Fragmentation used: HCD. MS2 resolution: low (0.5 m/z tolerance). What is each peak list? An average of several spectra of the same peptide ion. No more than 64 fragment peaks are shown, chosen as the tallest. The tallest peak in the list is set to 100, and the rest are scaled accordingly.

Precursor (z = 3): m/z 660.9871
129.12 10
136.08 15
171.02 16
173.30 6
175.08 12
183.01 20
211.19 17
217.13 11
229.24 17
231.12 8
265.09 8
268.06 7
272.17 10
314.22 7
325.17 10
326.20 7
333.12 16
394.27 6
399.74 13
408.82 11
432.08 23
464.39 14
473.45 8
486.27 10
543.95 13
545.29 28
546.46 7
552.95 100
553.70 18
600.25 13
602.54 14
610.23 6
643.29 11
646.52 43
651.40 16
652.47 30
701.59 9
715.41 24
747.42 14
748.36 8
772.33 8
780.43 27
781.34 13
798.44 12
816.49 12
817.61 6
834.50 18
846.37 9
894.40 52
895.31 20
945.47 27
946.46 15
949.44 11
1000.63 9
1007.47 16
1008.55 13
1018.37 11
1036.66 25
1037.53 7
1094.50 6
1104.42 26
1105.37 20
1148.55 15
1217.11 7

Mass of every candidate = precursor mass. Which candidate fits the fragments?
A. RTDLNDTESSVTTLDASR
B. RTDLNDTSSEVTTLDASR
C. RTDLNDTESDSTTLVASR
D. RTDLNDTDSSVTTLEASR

Option C: RTDLNDTESDSTTLVASR. Ion types: b and y; matched: 15 for A, 11 for B, 18 for C and 13 for D.

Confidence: 99%
Peaks accounted for: a1 129.12 | y1 175.08 | y3 333.12 | b7^2 408.82 | y4 432.08 | b8^2 473.45 | b4 486.27 | y5 545.29 | y5 13C 546.46 | b5 600.25 | y6 646.52 | b6 715.41 | y7 747.42 | b7-H2O 798.44 | b7 or y8-H2O 816.49 | y8 834.50 | b8 945.47 | b8 13C 946.46 | y9 949.44 | y10 1036.66 | y10 13C 1037.53